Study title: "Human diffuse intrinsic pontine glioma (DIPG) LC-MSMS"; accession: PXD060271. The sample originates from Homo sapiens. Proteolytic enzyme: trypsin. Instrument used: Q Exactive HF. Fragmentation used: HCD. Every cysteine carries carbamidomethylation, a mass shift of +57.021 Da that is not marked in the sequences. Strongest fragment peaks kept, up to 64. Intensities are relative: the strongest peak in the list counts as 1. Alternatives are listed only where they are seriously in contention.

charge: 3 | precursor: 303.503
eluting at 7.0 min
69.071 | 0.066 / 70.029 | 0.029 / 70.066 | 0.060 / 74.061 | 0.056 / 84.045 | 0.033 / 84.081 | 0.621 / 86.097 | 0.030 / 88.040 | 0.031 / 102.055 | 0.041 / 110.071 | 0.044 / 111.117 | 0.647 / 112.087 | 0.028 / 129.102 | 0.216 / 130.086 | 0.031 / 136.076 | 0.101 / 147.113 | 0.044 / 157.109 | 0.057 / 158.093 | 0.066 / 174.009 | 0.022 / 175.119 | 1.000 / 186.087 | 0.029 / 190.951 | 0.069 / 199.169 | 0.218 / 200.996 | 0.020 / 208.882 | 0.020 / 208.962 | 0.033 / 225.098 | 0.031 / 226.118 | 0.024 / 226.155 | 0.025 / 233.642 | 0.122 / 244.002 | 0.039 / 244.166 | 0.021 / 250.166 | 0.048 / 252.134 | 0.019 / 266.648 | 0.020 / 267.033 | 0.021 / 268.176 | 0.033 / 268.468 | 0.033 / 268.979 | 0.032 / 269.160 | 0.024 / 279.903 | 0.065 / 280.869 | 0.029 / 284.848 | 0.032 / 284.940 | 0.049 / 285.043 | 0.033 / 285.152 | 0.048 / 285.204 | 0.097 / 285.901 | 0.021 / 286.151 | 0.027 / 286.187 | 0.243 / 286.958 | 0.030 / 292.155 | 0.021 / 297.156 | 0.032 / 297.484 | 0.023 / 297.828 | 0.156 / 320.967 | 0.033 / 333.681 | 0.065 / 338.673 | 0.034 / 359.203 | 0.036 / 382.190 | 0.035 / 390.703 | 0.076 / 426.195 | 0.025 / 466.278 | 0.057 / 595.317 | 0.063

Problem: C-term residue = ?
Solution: That is arginine (R).

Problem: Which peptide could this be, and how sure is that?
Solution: KNAEYKR
Chance of being right: 99%

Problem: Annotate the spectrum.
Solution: 84.045 = imm(E-18); 84.081 = imm(K-17); 102.055 = imm(E); 112.087 = imm(R-17); 136.076 = imm(Y); 157.109 = y1-18; 158.093 = y1-17; 175.119 = y1; 226.118 = b2-17; 233.642 = y3(2+); 285.204 = y2-18; 286.187 = a3; 297.156 = b3-17; 297.828 = precursor-17(3+); 333.681 = y5(2+); 382.190 = y6-17(2+); 390.703 = y6(2+); 426.195 = b4-17; 466.278 = y3; 595.317 = y4